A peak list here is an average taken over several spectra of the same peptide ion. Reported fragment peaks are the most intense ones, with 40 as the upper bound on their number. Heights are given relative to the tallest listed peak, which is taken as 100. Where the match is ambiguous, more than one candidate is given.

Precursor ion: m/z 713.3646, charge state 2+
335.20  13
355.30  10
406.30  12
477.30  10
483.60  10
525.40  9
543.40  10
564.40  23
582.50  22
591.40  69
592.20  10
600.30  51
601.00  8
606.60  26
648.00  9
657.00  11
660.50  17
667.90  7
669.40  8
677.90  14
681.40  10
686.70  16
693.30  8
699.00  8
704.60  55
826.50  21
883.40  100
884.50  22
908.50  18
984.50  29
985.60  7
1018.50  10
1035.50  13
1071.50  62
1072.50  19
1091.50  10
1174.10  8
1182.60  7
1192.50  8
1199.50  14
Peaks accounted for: y3 335.20, y4 406.30, y5 477.30, y6 564.40, y8 826.50, y9 883.40, y10 984.50, y11 1071.50, y12 1199.50, y13(2+) 657.00, b3 355.30, b5 543.40, b11 1091.50, b12 1192.50, y7-H2O 693.30, y12-NH3 1182.60, y12-H2O(2+) 591.40, y13-H2O(2+) 648.00, b5-H2O 525.40, b6 or y12(2+) 600.30, p-H2O(2+) 704.60, y9 13C 884.50, y10 13C 985.60, y11 13C 1072.50
Leading candidate: ILQSTGDFSAATSK
Estimated confidence: 0.99
Mods: none | Elemental formula: C61H100N16O23 | Source protein: Nuclear envelope protein ndc1 (cut11, O13961) | Location: 368-381 | Order not fixed by the main ion series: D7-F8, S13-K14

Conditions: Species: Schizosaccharomyces pombe. Peptide fragmentation: CID. Fragment m/z values are accurate only to about 0.5.